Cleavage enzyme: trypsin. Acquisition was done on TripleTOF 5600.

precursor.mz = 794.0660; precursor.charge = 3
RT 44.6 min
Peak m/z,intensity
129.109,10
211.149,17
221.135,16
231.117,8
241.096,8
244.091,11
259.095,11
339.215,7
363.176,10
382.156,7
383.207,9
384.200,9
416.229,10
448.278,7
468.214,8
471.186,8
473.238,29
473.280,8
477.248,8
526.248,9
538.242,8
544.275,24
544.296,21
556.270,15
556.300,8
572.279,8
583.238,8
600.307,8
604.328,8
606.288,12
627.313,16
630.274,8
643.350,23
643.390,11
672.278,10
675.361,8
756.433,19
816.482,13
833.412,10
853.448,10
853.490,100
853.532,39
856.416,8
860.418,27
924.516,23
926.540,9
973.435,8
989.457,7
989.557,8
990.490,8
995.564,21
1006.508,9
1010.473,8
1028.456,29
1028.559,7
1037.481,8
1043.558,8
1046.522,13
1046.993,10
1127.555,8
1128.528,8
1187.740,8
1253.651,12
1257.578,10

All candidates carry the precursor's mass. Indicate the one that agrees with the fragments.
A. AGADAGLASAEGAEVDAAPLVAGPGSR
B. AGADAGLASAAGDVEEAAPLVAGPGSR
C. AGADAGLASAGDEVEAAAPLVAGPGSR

B

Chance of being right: 99%
Peak labels:
244.091 int. GAD
259.095 int. EE
416.229 y4
473.238 y5
544.275 y6
556.270 b7
627.313 b8
643.350 y7
756.433 y8
853.490 y9
856.416 b11
924.516 y10
995.564 y11
1010.473 b13-H2O
1028.456 b13
1127.555 b14
1253.651 y13